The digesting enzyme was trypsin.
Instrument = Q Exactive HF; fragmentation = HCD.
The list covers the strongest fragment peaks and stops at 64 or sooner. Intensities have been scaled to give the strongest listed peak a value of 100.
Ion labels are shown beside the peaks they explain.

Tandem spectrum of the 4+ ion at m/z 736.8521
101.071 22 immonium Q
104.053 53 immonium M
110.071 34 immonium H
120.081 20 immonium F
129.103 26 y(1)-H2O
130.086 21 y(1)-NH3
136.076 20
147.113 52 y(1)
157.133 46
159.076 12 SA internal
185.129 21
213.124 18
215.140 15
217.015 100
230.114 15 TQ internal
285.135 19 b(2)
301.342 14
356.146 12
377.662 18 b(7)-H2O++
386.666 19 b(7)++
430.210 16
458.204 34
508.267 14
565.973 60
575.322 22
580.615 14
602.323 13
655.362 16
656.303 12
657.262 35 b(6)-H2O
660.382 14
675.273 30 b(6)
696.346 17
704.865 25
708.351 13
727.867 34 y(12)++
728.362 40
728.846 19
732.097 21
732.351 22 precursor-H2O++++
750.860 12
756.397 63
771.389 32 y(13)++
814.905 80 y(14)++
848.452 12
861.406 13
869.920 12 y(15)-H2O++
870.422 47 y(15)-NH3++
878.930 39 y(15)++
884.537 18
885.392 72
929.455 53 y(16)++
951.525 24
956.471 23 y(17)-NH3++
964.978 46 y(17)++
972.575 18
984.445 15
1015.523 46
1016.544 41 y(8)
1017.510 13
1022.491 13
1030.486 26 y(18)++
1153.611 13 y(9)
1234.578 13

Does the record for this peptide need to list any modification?
No, none to report.

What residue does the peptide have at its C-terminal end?
Lysine, i.e. K.

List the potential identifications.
{"FHDTSSPLMATQSSAETHWAVRVEEK": "secure"}

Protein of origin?
Epidermal growth factor receptor substrate 15-like 1 (Eps15l1, Q60902), residues 103 to 128.

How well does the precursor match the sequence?
The error is -1.0 ppm relative to the theoretical m/z of 736.8528.

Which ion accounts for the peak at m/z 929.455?
m/z 929.455 is identified as y(16)++, representing the last 16 residues (TQSSAETHWAVRVEEK), charge 2+.